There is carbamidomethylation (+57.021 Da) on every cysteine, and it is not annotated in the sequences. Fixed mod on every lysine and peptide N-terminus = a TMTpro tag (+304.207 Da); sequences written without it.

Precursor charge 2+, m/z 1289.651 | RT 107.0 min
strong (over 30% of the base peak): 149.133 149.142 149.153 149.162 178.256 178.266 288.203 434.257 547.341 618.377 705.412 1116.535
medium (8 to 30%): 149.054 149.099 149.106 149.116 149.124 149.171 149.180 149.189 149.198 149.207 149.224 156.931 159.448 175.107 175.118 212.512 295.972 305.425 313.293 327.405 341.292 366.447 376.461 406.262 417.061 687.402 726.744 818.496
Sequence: EIASLLSAEEDFQTYSSDLR, probability 0.90
Calculated mass: 2577.2771 Da
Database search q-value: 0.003
Source protein: Titin (Ttn, A2ASS6)
Protein's organism: Mus musculus
Stretches of unproven order: L6-D11, F12-D18
Annotation:
- 175.118: y1+
- 288.203: y2+
- 406.262: a1+
- 434.257: b1+
- 547.341: b2+
- 618.377: b3+
- 687.402: b4-H2O+
- 705.412: b4+
- 818.496: b5+
- 1116.535: y9+

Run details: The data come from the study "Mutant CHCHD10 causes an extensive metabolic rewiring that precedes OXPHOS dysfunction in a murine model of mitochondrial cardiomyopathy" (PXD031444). Organism of origin: Mus musculus. The digest was prepared with trypsin. Instrument and fragmentation method: Orbitrap Fusion Lumos, HCD.